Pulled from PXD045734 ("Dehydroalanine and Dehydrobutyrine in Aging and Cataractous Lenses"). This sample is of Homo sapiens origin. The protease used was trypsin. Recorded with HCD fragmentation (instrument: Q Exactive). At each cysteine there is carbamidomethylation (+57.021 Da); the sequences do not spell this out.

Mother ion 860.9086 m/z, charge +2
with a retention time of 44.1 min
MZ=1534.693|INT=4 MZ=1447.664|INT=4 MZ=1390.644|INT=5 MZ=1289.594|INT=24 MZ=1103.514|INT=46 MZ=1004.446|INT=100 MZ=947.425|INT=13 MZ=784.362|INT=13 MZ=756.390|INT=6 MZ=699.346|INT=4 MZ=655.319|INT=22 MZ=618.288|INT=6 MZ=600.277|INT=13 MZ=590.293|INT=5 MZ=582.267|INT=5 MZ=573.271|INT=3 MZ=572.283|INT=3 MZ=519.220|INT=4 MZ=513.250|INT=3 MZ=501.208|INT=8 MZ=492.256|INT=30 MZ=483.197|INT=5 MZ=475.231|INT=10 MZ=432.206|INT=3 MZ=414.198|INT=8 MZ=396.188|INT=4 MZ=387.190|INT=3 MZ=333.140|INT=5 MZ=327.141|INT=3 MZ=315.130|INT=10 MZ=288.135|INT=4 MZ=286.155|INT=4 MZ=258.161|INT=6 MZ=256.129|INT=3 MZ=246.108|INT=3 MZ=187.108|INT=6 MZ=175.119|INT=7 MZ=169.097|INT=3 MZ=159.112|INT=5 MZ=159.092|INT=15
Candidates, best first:
- VSSGTWVGYQ(deam)YPGYR (confidence 0.99)
Matched intensity: 86%; Bond coverage: 11 of 14; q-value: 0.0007; Protein: Beta-crystallin B1 (CRYBB1, P53674); Taxon: Homo sapiens; Measured neutral mass: 1719.803 Da; Residues whose order the peaks leave open: V1-S2, P12-Y14
Ion assignments: Imm-W at 159.092, a_2 at 159.112, b_2-H2O at 169.097, y_1 at 175.119, b_2 at 187.108, internal SGT at 246.108, b_3-H2O at 256.129, internal WV-CO at 258.161, internal WV at 286.155, internal TW at 288.135, internal SSGT at 333.140, b_5-H2O at 414.198, b_5 at 432.206, y_4-NH3 at 475.231, y_4 at 492.256, a_6 at 590.293, b_6-H2O at 600.277, b_6 at 618.288, y_5 at 655.319, b_7-H2O at 699.346, y_6 at 784.362, y_7 at 947.425, y_8 at 1004.446, y_9 at 1103.514, y_10 at 1289.594, y_11 at 1390.644, y_12 at 1447.664, y_13 at 1534.693